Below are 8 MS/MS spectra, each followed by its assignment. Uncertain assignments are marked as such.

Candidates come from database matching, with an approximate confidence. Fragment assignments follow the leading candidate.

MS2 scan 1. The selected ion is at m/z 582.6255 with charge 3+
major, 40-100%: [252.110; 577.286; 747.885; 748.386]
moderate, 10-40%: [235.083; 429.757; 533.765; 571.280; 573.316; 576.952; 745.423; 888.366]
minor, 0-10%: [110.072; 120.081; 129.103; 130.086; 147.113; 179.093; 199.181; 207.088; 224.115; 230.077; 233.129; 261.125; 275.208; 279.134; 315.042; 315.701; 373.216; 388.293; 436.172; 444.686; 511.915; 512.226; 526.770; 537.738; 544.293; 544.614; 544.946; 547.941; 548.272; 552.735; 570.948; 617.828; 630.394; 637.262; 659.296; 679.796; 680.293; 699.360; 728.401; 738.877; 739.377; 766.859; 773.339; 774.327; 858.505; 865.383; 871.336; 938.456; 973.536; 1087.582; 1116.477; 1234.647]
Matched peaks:
147.11: y1
275.21: y2
388.29: y3
630.39: y5
315.70: y5^2+
745.42: y6
373.22: y6^2+
858.51: y7
429.76: y7^2+
973.54: y8
1087.58: y9
544.29: y9^2+
1234.65: y10
617.83: y10^2+
699.36: y11^2+
747.89: y12^2+
544.61: y13^3+
252.11: b2
512.23: b4
659.30: b5
773.34: b6
888.37: b7
444.69: b7^2+
1116.48: b9
679.80: b11^2+
129.10: y1-18
130.09: y1-17
728.40: y6-17
738.88: y12-18^2+
739.38: y12-17^2+
235.08: b2-17
871.34: b7-17
436.17: b7-17^2+
224.12: a2
576.95: precursor-17^3+
230.08: internal ND
233.13: internal PY-28
261.13: internal PY
637.26: internal PYFND
110.07: H immonium
120.08: F immonium
577.29: precursor-17^3+ isotope
680.29: b11^2+ isotope
748.39: y12^2+ isotope
Best hit: NHPYFNDLDNQIKK, probability 99%
Precursor error: +0.8 ppm
Intensity explained: 87%
Residues the ladder does not order: N10-Q11

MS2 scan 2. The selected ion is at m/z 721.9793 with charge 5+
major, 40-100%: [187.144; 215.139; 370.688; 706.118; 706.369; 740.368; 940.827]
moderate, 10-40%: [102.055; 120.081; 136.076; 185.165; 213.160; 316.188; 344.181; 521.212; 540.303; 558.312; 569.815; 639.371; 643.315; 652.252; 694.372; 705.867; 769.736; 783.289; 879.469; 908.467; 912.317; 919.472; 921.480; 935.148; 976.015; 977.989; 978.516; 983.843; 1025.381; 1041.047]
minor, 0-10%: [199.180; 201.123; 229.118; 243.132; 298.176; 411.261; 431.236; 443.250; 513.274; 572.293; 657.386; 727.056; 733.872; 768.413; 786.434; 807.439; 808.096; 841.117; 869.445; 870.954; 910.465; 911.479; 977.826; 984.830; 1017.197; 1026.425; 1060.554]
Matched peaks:
769.74: y20^3+
807.44: y21^3+
841.12: y22^3+
879.47: y23^3+
908.47: y24^3+
940.83: y25^3+
983.84: y26^3+
215.14: b2
316.19: b3
558.31: b5
657.39: b6
786.43: b7
921.48: b17^2+
298.18: b3-18
411.26: b4-18
540.30: b5-18
639.37: b6-18
768.41: b7-18
187.14: a2
344.18: internal TLE
443.25: internal TLEV
102.06: E immonium
Best hit: TITLEVEPSDTIEN[Deamidated]VKAKIQDKEGIPPDQQRL, probability 25%; TITLEVEPSDTIENVKAKIQDKEGIPPDQQRL picked at isotope +1, probability 20%; TITLEVEPSDTIENVKAKIQ[Deamidated]DKEGIPPDQQRL, probability 15%; TITLEVEPSDTIENVKAKIQDKEGIPPDQ[Deamidated]QRL, probability 15%

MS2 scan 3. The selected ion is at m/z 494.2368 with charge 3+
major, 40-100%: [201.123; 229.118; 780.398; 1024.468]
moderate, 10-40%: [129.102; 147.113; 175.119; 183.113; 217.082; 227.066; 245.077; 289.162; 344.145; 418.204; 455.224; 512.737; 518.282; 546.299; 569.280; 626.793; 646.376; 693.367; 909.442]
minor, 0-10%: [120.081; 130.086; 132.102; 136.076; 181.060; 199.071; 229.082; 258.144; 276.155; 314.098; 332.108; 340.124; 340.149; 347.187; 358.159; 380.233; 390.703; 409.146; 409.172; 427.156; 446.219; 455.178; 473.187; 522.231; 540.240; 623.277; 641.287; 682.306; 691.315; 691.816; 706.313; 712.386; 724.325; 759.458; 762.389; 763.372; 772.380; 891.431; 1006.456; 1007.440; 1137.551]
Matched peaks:
175.12: y1
289.16: y2
418.20: y3
546.30: y4
693.37: y5
347.19: y5^2+
780.40: y6
390.70: y6^2+
909.44: y7
455.22: y7^2+
1024.47: y8
512.74: y8^2+
1137.55: y9
569.28: y9^2+
626.79: y10^2+
691.32: y11^2+
229.12: b2
344.15: b3
762.39: y6-18
763.37: y6-17
891.43: y7-18
446.22: y7-18^2+
1006.46: y8-18
1007.44: y8-17
682.31: y11-18^2+
201.12: a2
199.07: internal ES-18
217.08: internal ES
227.07: internal ED-18
245.08: internal ED
258.14: internal KE
314.10: internal DES-18
332.11: internal DES
340.15: internal EDL-18
358.16: internal EDL
473.19: internal EDLD
120.08: F immonium
691.82: y11^2+ isotope
Best hit: VEDLDESFKENR, probability 99%
Precursor error: +3.0 ppm
Intensity explained: 76%
Residues the ladder does not order: none

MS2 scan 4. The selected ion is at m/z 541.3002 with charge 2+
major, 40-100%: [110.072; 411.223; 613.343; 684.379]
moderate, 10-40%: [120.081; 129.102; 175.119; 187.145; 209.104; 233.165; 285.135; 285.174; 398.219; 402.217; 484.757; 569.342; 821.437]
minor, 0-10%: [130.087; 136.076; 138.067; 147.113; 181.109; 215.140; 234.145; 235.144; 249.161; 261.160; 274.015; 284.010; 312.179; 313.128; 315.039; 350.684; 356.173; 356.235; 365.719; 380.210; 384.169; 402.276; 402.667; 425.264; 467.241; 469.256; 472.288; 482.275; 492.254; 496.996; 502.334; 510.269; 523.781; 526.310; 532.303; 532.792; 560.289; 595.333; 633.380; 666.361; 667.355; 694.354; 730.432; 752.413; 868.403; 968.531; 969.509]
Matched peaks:
175.12: y1
312.18: y2
425.26: y3
526.31: y4
613.34: y5
684.38: y6
821.44: y7
411.22: y7^2+
484.76: y8^2+
261.16: b2
398.22: b3
469.26: b4
595.33: y5-18
667.36: y6-17
402.22: y7-18^2+
380.21: b3-18
752.41: b7-18
233.17: a2
181.11: internal HA-28
187.15: internal TL-28
209.10: internal HA
215.14: internal TL
285.14: internal FH
356.17: internal FHA
110.07: H immonium
120.08: F immonium
Best hit: LFHASTLHR, probability 99%
Precursor error: +2.8 ppm
Intensity explained: 78%
Residues the ladder does not order: none

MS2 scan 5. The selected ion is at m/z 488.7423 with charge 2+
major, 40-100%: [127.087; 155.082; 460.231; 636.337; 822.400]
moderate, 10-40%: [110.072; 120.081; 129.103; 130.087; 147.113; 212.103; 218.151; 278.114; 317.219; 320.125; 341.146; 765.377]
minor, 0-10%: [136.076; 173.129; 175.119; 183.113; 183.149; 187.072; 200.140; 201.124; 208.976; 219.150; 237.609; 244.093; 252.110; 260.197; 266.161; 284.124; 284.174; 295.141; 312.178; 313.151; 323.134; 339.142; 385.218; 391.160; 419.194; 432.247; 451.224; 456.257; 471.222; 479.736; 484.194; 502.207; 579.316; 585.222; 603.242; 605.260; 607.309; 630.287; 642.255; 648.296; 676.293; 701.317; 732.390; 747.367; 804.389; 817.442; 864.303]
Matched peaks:
147.11: y1
218.15: y2
317.22: y3
432.25: y4
579.32: y5
636.34: y6
765.38: y7
822.40: y8
460.23: y9^2+
155.08: b2
212.10: b3
341.15: b4
129.10: y1-18
130.09: y1-17
200.14: y2-18
201.12: y2-17
747.37: y7-18
804.39: y8-18
451.22: y9-18^2+
323.13: b4-18
642.26: b7-18
127.09: a2
313.15: a4
479.74: precursor-18^2+
187.07: internal GE
244.09: internal GEG
284.12: internal PGE
320.13: internal GFD
391.16: internal GEGF
419.19: internal GFDV
603.24: internal PGEGFD
120.08: F immonium
Best hit: GPGEGFDVAK, probability 99%
Precursor error: +4.0 ppm
Intensity explained: 75%
Residues the ladder does not order: none

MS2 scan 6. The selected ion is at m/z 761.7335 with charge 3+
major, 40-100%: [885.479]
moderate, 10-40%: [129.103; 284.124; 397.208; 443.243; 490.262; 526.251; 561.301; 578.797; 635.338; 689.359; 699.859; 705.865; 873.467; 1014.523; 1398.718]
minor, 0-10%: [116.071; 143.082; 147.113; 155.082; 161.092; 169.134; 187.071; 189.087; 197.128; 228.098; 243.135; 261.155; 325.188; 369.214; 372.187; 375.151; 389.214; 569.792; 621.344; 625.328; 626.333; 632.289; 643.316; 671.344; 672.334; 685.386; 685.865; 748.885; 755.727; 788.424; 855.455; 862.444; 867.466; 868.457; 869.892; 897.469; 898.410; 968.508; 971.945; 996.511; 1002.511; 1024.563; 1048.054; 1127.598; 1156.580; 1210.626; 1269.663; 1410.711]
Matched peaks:
147.11: y1
261.16: y2
389.21: y3
490.26: y4
561.30: y5
689.36: y6
788.42: y7
885.48: y8
443.24: y8^2+
1014.52: y9
1127.60: y10
1410.71: y13
705.87: y13^2+
1048.05: y19^2+
189.09: b2
375.15: b4
632.29: b6
873.47: b8
1156.58: b11
578.80: b11^2+
1269.66: b12
635.34: b12^2+
1398.72: b13
699.86: b13^2+
897.47: b17^2+
129.10: y1-18
372.19: y3-17
671.34: y6-18
672.33: y6-17
867.47: y8-18
868.46: y8-17
996.51: y9-18
228.10: b3-18
855.46: b8-18
569.79: b11-18^2+
626.33: b12-18^2+
161.09: a2
755.73: precursor-18^3+
155.08: internal PG
169.13: internal PV-28
187.07: internal GE
197.13: internal PV
243.14: internal EL
284.12: internal PGE
325.19: internal PVQ
397.21: internal LPGE
526.25: internal PGELE
625.33: internal PVQATQ
Best hit: STGEKEKLPGELEPVQATQNK, probability 99%
Precursor error: +1.4 ppm
Intensity explained: 87%
Residues the ladder does not order: S1-T2, G3-E4, K5-E6, K7-L8, P9-E11

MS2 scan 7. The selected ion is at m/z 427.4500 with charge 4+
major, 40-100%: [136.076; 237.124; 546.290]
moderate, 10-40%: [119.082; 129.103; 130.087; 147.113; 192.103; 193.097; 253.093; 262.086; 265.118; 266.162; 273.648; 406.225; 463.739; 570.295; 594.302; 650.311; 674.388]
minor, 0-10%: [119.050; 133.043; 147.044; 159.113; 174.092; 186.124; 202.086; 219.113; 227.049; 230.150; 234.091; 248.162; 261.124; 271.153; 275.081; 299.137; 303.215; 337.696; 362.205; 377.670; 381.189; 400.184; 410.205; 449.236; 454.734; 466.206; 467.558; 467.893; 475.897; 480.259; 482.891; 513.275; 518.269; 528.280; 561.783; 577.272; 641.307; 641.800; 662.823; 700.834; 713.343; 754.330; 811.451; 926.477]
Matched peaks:
147.11: y1
248.16: y2
362.21: y3
449.24: y4
546.29: y5
273.65: y5^2+
674.39: y6
337.70: y6^2+
811.45: y7
406.23: y7^2+
271.15: y7^3+
926.48: y8
463.74: y8^2+
513.28: y9^2+
570.30: y10^2+
650.31: y11^2+
700.83: y12^2+
467.56: y12^3+
129.10: y1-18
130.09: y1-17
230.15: y2-18
528.28: y5-18
454.73: y8-18^2+
561.78: y10-17^2+
641.31: y11-18^2+
641.80: y11-17^2+
234.09: internal TC[Carbamidomethyl]-28
237.12: internal YT-28
253.09: internal DH
262.09: internal TC[Carbamidomethyl]
265.12: internal YT
266.16: internal HK
275.08: internal C[Carbamidomethyl]N
299.14: internal PSN
381.19: internal DHK
400.18: internal PSNT
466.21: internal NVDH
480.26: internal VDHK
133.04: C(cam) immonium
136.08: Y immonium
467.89: y12^3+ isotope
Best hit: [Acetyl]-TYTC[Carbamidomethyl]NVDHKPSNTK, probability 99%
Precursor error: -1.2 ppm
Intensity explained: 78%
Residues the ladder does not order: T1-Y2

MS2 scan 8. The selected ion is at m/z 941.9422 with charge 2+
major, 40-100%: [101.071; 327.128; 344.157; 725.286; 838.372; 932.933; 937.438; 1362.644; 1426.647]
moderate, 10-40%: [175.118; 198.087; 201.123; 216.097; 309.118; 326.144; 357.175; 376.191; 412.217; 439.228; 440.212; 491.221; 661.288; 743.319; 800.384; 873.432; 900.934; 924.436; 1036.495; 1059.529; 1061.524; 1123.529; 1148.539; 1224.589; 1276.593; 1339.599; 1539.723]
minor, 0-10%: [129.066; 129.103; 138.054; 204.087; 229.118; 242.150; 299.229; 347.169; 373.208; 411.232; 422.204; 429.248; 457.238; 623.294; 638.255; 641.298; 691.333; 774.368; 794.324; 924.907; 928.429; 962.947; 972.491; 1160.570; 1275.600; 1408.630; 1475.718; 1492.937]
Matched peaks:
175.12: y1
376.19: y3
491.22: y4
638.26: y5
725.29: y6
838.37: y7
937.44: y8
1036.50: y9
1123.53: y10
1224.59: y11
1339.60: y12
1426.65: y13
1539.72: y14
216.10: b2
344.16: b3
457.24: b4
661.29: y6-64
774.37: y7-64
1362.64: y13-64
1408.63: y13-18
198.09: b2-18
326.14: b3-18
327.13: b3-17
439.23: b4-18
440.21: b4-17
641.30: b6-18
743.32: b7-17
928.43: b9-18
101.07: a1
932.93: precursor-18^2+
201.12: internal IS
242.15: internal QI
Best hit: QSQISDTSVVLSM[Oxidation]DNSR, probability 99%
Precursor error: -2.1 ppm
Intensity explained: 72%
Residues the ladder does not order: Q1-S2, N15-S16

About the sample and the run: Origin (species): Homo sapiens. Fragmentation = HCD.